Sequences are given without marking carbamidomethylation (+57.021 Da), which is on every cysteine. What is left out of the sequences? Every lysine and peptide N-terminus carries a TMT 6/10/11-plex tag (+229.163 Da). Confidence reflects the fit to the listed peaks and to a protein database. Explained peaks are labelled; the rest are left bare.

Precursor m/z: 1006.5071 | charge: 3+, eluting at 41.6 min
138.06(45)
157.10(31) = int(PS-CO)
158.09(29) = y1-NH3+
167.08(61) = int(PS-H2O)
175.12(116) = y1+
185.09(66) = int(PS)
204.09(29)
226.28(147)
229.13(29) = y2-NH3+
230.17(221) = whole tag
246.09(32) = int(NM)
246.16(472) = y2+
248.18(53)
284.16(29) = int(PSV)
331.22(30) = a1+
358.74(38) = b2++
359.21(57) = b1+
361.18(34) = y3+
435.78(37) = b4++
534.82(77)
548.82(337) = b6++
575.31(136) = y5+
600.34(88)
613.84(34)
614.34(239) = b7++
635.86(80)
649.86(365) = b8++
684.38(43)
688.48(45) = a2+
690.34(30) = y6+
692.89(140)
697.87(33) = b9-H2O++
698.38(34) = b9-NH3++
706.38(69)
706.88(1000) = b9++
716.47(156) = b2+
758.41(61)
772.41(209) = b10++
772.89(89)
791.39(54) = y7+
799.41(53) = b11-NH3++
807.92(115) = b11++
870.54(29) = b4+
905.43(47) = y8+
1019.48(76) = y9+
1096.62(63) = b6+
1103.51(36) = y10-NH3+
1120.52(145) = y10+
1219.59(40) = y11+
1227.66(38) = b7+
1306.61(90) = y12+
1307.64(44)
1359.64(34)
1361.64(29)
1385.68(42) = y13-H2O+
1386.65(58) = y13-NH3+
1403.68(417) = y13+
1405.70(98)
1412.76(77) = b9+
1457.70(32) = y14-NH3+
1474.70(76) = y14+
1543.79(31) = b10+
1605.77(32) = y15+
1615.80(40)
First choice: EKPGPEMANMAPSVTNNTDLTDAR
Reliability: very high, 99%
Formula: C120[13C]8H211N33[15N]2O44S2
Theoretical neutral mass: 3016.5000 Da
Backbone bonds with an ion: 20 of 23
Source protein: Golgin subfamily A member 1 (GOLGA1, Q92805)

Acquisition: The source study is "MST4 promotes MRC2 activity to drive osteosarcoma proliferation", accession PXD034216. Species of origin: Homo sapiens. Sample details: strain: SaOS-2; material: osteosarcoma cells; tmt mix: MST4 overexpression and empty vector control, three replicates each. Peptides were produced with trypsin as the protease. Tandem mass spectra were obtained on Orbitrap Fusion by means of HCD fragmentation.